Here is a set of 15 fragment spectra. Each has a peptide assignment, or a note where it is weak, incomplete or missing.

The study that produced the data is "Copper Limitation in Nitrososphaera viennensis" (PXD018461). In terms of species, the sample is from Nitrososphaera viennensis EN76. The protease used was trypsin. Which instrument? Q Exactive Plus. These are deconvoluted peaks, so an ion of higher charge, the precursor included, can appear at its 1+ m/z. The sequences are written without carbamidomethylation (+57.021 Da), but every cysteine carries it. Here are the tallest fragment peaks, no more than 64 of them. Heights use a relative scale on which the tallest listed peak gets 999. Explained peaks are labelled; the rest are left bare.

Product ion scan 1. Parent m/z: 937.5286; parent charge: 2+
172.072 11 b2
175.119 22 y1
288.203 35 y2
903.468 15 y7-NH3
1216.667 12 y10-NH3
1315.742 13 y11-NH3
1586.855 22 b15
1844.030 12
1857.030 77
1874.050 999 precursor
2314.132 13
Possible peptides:
- NGIGSIVSLISPYRELR [60%]

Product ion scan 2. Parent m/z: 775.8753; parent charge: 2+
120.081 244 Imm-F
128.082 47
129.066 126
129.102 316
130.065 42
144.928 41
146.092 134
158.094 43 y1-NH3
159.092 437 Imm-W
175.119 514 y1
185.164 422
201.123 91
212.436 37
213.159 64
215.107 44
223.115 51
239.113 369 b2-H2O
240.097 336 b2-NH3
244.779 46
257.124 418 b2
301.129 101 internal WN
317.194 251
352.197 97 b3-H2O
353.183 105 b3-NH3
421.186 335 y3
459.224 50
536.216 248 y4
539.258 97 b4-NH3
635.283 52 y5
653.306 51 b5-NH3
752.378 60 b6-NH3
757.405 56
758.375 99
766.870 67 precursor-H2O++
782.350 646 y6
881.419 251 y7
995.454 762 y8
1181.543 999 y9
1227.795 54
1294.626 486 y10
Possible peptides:
- QQIWNVFVDMDR [99%]
Bonds covered: 9 of 11; Protein: Blue (type 1) copper domain-containing protein (NVIE_024190, A0A060HJE2); Residues: 160-171; Order not fixed by the main ion series: M10-D11

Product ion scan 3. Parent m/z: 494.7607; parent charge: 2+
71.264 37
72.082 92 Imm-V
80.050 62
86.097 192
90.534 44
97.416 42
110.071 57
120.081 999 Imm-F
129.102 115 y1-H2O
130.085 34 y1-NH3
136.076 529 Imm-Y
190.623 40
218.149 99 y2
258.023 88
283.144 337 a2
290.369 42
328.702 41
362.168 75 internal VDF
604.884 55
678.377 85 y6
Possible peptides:
- FYVDFVAK [90%]
Bonds covered: 2 of 7; Protein: Alpha/beta hydrolase fold protein (NVIE_018400, A0A060HLJ2); Residues: 85-92; Order not fixed by the main ion series: F1-Y2, V3-V6, A7-K8

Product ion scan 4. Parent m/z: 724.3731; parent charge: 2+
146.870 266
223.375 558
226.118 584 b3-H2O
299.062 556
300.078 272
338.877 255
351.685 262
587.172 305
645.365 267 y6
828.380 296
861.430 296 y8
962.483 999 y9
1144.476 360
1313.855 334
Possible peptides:
- GSVELTSEGDRIGK [60%]

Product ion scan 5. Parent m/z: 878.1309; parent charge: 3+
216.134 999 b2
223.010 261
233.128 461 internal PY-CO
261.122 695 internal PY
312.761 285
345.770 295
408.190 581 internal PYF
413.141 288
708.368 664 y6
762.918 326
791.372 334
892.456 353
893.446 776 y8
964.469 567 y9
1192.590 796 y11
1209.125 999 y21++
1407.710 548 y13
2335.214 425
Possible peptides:
- SKPYFVKFEVSKDLANAAYEAVR [90%]
Bonds covered: 6 of 22; Protein: Large ribosomal subunit protein eL8 (rpl7ae, A0A060HL12); Residues: 2-24; Order not fixed by the main ion series: S1-K2, P3-V10, S11-K12, D13-L14, N16-A17, A18-R23

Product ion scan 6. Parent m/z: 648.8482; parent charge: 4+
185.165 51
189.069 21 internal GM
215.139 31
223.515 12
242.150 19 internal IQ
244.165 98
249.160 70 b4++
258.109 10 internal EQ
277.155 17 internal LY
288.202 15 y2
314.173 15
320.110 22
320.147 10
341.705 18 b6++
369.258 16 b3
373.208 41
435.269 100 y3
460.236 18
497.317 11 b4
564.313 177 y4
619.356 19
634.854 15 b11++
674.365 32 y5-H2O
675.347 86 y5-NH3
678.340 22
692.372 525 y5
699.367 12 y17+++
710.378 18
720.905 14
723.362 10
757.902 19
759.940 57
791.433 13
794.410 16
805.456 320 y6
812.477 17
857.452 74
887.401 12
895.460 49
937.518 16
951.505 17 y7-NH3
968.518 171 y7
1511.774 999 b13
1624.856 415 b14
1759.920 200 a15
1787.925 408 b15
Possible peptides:
- RLVQQGMIRGEQDLYIQEFIR [99%]
Bonds covered: 11 of 20; Protein: 5-formaminoimidazole-4-carboxamide-1-(Beta)-D-ribofuranosyl 5'-monophosphate ligase (purP1, A0A060HJF9); Residues: 135-155; Order not fixed by the main ion series: R1-V3, Q5-G6, M7-E11, Q12-D13, I20-R21

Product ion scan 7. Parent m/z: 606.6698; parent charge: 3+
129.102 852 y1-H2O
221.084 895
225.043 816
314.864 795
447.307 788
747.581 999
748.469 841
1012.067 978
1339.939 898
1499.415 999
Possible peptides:
- KM(ox)VVVTQEYPRPVQK [60%]

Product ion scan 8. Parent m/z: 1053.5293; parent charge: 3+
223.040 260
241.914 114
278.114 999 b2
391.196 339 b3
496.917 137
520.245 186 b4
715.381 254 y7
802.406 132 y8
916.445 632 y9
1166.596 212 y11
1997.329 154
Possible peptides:
- YNIEYVDEDGTKKNPIILHNSPSGAVER [90%]
Bonds covered: 7 of 27; Protein: Threonine--tRNA ligase (thrS, A0A060HL75); Residues: 464-491; Order not fixed by the main ion series: Y1-N2, Y5-I17, L18-H19, P22-R28

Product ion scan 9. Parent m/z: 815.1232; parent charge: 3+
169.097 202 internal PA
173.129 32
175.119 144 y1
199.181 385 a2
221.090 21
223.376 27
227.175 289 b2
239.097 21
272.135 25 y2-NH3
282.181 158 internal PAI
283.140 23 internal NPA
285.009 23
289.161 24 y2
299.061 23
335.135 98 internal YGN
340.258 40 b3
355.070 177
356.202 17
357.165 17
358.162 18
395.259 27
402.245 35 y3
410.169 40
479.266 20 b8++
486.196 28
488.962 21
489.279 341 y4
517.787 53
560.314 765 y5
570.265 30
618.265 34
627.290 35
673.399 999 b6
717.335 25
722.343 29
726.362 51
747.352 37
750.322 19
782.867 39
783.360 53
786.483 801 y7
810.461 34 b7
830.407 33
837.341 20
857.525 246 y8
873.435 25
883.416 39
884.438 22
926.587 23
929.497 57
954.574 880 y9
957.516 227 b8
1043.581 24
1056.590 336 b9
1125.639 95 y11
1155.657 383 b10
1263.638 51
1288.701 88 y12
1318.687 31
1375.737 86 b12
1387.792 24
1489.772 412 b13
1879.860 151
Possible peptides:
- IILFGEHFVVYGNPAILASINR [99%]
Bonds covered: 17 of 21; Protein: Mevalonate kinase (mvk, A0A060HIS7); Residues: 19-40; Order not fixed by the main ion series: F4-E6

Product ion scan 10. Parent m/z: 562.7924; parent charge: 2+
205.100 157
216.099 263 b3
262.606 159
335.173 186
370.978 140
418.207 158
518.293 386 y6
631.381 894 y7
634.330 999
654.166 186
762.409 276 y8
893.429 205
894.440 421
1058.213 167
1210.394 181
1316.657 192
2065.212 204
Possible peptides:
- SGAFMIGGGISK [90%]
Bonds covered: 4 of 11; Protein: Deoxyhypusine synthase (dys2, A0A060HJS1); Residues: 239-250; Order not fixed by the main ion series: S1-A3, G7-K12

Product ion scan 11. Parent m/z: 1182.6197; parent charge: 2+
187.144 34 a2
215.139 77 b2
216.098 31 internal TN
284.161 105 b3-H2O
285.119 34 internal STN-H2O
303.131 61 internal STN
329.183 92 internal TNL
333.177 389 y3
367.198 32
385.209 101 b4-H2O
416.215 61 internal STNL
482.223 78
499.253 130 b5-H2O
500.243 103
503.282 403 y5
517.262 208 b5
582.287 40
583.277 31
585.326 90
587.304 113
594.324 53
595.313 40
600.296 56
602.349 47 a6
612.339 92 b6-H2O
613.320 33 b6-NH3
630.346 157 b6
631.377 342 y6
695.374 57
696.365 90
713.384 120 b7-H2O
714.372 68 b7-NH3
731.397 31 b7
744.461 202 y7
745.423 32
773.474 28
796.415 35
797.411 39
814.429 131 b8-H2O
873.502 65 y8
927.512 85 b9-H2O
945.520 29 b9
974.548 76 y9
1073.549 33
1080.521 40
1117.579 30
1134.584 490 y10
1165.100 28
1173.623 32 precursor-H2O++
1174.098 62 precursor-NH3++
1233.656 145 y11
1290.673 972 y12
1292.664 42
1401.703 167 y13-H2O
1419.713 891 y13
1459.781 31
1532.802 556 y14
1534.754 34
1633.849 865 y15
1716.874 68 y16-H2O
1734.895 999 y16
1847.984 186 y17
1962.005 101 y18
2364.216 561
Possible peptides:
- LTSTNLTTLEGVCTEIKGIGEK [99%]
Bonds covered: 16 of 21; Protein: Small ribosomal subunit protein uS10 (rps10p, A0A060HK55); Residues: 9-30; Order not fixed by the main ion series: L1-T2, S3-T4, G18-I19, G20-K22

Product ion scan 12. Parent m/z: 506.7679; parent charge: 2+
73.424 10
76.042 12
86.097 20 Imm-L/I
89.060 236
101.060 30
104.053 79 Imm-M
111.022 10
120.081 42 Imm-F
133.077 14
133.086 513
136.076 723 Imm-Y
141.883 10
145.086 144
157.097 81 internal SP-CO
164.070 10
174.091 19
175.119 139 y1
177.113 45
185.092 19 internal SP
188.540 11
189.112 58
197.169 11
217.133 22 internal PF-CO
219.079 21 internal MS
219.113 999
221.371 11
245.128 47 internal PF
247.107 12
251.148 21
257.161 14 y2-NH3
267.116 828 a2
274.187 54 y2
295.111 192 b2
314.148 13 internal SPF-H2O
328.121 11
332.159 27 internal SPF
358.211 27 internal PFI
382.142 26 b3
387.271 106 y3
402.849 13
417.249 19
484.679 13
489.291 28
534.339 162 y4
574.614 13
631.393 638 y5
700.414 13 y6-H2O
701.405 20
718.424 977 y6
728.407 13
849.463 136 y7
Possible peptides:
- YMSPFIVR [99%]
Bonds covered: 7 of 7; Protein: Small ribosomal subunit protein uS2 (rps2p, A0A060HFP8); Residues: 60-67; Order not fixed by the main ion series: none

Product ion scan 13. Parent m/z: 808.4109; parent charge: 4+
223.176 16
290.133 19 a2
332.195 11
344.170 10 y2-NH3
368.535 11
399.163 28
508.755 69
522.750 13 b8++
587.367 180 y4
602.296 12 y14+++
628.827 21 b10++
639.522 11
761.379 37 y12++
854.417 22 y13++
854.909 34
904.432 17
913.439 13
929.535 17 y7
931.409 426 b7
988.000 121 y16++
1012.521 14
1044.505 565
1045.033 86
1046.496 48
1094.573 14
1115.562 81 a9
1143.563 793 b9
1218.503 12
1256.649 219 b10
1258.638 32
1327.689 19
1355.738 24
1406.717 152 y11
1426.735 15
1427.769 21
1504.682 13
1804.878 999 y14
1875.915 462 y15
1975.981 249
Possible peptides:
- MWIRDNDLVLVAPWDFQSDRADIIWR [90%]
Bonds covered: 11 of 25; Order not fixed by the main ion series: M1-D7, F16-D19, R20-D22, I23-R26

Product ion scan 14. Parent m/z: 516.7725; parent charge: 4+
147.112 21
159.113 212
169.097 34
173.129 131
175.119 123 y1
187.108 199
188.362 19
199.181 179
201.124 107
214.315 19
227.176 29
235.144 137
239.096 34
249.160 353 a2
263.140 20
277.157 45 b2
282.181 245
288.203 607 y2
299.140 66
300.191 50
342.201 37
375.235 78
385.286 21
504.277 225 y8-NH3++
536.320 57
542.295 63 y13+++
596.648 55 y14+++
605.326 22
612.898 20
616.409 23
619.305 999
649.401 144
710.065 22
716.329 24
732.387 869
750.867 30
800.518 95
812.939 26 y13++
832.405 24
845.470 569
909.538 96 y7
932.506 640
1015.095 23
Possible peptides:
- IYYVQEMIDRPPRDIR [90%]
Bonds covered: 5 of 15; Protein: Lysine biosynthesis enzyme (lysX2, A0A060HKA9); Residues: 168-183; Order not fixed by the main ion series: I1-Y2, V4-D9, R10-D14

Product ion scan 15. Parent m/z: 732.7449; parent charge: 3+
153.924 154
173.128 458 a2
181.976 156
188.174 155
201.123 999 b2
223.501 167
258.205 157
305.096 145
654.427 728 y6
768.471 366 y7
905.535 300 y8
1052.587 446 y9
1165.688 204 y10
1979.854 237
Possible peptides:
- ISLGTSIIDMLFHNPVVLAR [90%]
Bonds covered: 6 of 19; Protein: Luciferase-like monooxygenase family protein (NVIE_023720, A0A060HU45); Residues: 82-101; Order not fixed by the main ion series: I1-S2, L3-M10, P15-R20